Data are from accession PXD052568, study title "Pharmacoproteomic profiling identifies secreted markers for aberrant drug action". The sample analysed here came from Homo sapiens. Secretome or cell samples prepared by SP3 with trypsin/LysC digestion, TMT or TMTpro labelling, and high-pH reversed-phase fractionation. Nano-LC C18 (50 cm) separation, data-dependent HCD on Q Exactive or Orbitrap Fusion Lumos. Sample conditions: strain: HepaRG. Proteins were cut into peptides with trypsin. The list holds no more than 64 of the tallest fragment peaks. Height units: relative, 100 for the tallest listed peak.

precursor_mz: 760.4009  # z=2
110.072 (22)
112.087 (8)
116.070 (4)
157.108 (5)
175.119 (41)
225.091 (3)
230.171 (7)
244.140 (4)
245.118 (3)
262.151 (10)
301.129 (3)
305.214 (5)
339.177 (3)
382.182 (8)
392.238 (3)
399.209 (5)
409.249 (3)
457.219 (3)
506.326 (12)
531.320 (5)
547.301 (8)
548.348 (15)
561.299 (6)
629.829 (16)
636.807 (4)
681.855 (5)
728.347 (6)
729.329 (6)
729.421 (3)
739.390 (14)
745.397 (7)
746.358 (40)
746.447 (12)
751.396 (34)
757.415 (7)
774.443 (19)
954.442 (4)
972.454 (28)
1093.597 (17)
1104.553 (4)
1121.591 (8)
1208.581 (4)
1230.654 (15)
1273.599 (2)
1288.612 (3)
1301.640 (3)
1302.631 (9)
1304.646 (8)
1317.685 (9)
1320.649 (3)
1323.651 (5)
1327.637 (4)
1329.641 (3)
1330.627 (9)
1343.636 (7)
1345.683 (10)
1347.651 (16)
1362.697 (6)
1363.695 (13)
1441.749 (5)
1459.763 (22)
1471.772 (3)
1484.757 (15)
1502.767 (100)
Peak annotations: 175.119 y1 +R, 262.151 y2 +S, 399.209 y3 +H, 746.358 y6 +PSY, 972.454 y8 +PE, 548.348 b2 +[+304.2071]-SR, 774.443 b4 +PE, 1121.591 b7 +PSY, 561.299 b7^2+, 629.829 b8^2+ +H, 1345.683 b9 +S, 157.108 y1-H2O, 244.140 y2-H2O, 382.182 y3-NH3, 728.347 y6-H2O, 729.329 y6-NH3, 954.442 y8-H2O, 531.320 b2-NH3, 757.415 b4-NH3, 746.447 a4, 1093.597 a7, 1317.685 a9, 751.396 prec-H2O^2+, 301.129 internal-YH, 110.072 imm(H), 112.087 imm(R-NH3), 305.214 intact tag
First choice: [+304.2071]-SRPEPSYHSR, probability 99%
Chemical formula: C59[13C]7H103N19[15N]2O20 | Mass error: +0.6 ppm | Intensity explained: 51% | Bond coverage: 5 of 9 | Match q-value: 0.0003 | Measured neutral mass: 1518.787 Da | Order taken from the database: S1-R2, P3-E4, P5-Y7